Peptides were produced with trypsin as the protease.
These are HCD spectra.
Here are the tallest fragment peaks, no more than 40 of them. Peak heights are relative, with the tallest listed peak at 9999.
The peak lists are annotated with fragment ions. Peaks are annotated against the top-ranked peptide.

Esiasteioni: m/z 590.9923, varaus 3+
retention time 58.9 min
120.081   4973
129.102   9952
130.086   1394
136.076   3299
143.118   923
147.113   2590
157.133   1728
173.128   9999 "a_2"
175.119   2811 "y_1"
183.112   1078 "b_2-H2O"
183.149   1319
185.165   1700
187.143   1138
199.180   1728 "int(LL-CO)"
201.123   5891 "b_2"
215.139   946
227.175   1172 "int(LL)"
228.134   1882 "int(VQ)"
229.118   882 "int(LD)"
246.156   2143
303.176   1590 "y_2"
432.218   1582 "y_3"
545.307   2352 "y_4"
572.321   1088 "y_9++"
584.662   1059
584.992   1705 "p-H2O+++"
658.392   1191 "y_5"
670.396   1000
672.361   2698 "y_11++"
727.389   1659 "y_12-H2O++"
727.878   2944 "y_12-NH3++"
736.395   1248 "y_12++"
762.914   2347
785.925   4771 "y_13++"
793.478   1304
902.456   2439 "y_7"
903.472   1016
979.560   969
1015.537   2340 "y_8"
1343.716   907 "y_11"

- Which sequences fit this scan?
  TVVQAEKLDELLEQR
Assignment confidence: 0.99

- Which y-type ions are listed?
  y1, y2, y3, y4, y5, y7, y8, y9, y11, y12 and y13.

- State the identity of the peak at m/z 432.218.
  Peak m/z 432.218 -> y_3: the last 3 residues (EQR), charge 1+.